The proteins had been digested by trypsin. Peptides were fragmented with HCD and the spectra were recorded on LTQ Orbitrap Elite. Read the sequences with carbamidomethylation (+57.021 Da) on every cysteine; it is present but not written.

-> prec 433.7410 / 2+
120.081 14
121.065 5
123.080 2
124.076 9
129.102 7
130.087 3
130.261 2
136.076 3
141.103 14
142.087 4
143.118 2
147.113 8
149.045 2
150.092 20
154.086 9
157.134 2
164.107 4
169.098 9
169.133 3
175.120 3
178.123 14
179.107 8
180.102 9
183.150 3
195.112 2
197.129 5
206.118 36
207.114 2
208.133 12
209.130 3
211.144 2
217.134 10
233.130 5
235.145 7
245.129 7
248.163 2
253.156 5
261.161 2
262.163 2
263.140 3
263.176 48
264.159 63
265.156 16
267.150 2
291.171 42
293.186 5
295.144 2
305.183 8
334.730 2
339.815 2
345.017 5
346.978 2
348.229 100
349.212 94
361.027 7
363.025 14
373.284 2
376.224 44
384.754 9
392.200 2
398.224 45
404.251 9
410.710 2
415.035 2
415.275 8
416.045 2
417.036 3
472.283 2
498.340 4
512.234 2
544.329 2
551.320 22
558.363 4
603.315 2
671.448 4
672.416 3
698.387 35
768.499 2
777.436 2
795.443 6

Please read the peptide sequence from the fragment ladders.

The precursor, m/z 433.7410 with charge state 2+, has neutral mass 865.467 Da.

y series, read from the C-terminus, starting from water plus a proton (19.018):
y1 147.113: +128.095 = K
y2 248.163: +101.050 = T
y3 305.183: +57.020 = G
y4 404.251: +99.068 = V
y5 551.320: +147.069 = F
y6 698.387: +147.067 = F
y7 795.443: +97.056 = P
Final y -> MH+: 71.03 = A

For the matched peptide, APFFVGTK, the calculated mass is 865.470 Da.

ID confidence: almost certain, 99%
Marked peaks: immonium F 120.081, y1-H2O 129.102, y1-NH3 130.087, a2 141.103, y1 147.113, b2 169.098, y2 248.163, y3 305.183, y7++ 398.224, y4 404.251, y5 551.320, y6 698.387, y7-H2O 777.436, y7 795.443